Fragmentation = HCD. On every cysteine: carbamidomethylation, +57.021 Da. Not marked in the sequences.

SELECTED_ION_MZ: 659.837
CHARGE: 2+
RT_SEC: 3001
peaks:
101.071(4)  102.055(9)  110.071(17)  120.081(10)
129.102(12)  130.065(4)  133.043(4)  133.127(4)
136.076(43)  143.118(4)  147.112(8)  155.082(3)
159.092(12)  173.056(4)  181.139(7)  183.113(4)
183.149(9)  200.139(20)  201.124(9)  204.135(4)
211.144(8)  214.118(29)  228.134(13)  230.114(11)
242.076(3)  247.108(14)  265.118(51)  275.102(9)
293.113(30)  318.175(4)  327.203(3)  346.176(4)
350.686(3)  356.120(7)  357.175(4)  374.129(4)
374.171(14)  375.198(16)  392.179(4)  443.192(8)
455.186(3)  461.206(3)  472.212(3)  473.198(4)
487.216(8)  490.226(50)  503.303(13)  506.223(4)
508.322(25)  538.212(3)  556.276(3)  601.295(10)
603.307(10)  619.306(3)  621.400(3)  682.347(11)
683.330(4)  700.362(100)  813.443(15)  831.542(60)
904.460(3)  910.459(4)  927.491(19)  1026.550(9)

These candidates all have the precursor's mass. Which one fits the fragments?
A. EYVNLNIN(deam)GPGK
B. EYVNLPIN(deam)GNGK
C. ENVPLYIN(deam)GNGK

Choose B, EYVNLPIN(deam)GNGK.

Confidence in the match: firm, 99%
Fragment ions: y1 at 147.112 | y2 at 204.135 | y3 at 318.175 | y4 at 375.198 | y5 at 490.226 | y6 at 603.307 | y7 at 700.362 | y7++ at 350.686 | y8 at 813.443 | y9 at 927.491 | y10 at 1026.550 | b2 at 293.113 | b3 at 392.179 | b4 at 506.223 | b5 at 619.306 | y1-H2O at 129.102 | y5-NH3 at 473.198 | y7-NH3 at 683.330 | y9-NH3 at 910.459 | b2-H2O at 275.102 | b3-H2O at 374.171 | b5-H2O at 601.295 | a1 at 102.055 | a2 at 265.118 | internal N(deam)G at 173.056 | internal LP-CO at 183.149 | internal NL-CO at 200.139 | internal LP at 211.144 | internal VN at 214.118 | internal NL at 228.134 | internal VNL at 327.203 | immonium Y at 136.076